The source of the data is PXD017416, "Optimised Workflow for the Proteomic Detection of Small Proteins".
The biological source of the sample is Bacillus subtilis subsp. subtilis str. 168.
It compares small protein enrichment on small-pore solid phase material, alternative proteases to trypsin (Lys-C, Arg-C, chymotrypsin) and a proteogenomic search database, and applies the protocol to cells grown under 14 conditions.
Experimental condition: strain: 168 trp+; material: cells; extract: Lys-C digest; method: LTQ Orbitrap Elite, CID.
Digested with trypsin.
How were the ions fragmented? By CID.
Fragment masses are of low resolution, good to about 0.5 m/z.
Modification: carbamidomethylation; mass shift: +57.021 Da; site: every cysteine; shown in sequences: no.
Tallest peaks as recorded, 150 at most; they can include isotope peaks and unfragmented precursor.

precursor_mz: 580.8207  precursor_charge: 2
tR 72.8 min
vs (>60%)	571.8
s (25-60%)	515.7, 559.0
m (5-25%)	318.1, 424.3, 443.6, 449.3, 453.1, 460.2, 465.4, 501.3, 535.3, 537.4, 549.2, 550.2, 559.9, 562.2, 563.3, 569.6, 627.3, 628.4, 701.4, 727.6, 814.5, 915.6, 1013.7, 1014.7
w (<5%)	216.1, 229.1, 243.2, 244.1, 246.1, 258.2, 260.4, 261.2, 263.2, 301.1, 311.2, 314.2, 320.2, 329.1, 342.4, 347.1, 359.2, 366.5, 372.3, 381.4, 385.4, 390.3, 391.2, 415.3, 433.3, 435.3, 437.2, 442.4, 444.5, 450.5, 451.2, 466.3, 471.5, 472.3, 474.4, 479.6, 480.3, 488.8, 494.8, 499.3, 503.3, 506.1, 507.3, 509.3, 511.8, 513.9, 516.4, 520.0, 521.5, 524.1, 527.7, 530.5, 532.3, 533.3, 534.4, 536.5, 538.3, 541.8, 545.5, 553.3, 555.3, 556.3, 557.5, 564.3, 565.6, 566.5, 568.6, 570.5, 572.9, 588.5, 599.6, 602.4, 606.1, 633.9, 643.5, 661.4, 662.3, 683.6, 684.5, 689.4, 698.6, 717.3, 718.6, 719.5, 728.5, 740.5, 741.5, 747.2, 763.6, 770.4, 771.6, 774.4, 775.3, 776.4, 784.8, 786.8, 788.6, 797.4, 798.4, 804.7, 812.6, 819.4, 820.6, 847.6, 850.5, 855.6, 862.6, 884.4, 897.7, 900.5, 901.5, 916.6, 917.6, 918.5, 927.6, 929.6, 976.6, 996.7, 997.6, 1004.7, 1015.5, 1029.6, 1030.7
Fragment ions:
- y5, 588.5
- y6 +I, 701.4
- y7 +L, 814.5
- y8 +T, 915.6
- y9 +N, 1029.6
- y9++, 515.7
- b2 +MN, 246.1
- b3 +T, 347.1
- y2-NH3, 243.2
- b3-H2O, 329.1
- b5-H2O, 555.3
- b8-NH3, 884.4
- b4 or y4, 460.2
- prec-H2O++, 571.8
- y8 isotope, 916.6
- y9 isotope, 1030.7
Top hit: MNTLIQEAIK - 0.99
Modifications: none
Protein: TPR repeat-containing protein YpiA (ypiA, P54389)
Position in protein: 1-10
Organism: Bacillus subtilis
Precursor neutral mass: 1159.627 Da
Residues the ladder does not order: Q6-K10